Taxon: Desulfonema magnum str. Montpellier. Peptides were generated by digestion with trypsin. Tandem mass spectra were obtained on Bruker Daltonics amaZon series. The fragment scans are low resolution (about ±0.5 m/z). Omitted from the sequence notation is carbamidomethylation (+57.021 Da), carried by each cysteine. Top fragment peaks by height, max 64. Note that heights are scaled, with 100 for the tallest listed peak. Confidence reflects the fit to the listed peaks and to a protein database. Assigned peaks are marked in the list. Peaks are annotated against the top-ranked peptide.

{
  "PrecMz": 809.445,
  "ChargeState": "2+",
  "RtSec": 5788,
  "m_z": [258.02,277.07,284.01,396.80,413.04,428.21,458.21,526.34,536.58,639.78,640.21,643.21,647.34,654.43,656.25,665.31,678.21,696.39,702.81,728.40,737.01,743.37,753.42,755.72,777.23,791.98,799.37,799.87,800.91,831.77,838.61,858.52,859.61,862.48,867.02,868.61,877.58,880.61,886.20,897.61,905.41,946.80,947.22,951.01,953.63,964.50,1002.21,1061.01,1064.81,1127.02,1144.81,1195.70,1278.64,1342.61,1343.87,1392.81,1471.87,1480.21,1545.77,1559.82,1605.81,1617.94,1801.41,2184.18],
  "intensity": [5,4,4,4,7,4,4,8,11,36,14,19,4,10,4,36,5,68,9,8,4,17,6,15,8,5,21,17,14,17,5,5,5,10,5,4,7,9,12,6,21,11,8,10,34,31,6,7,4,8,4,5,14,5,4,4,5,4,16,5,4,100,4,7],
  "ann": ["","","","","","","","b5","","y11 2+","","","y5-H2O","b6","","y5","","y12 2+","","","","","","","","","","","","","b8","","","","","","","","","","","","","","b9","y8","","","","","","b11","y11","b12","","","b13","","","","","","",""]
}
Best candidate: LLIGEKPSDELFEK - secure
Modifications: none | Elemental formula: C74H120N16O24 | Theoretical neutral mass: 1616.8661 Da | Explained intensity: 34% | Cleavages seen: 9 of 13 | Source protein: 4-hydroxybenzoyl-CoA reductase, beta subunit (hcrB, A0A975BX01) | Precursor neutral mass: 1616.875 Da | Residues whose order the peaks leave open: G4-E5, P7-S8, E10-L11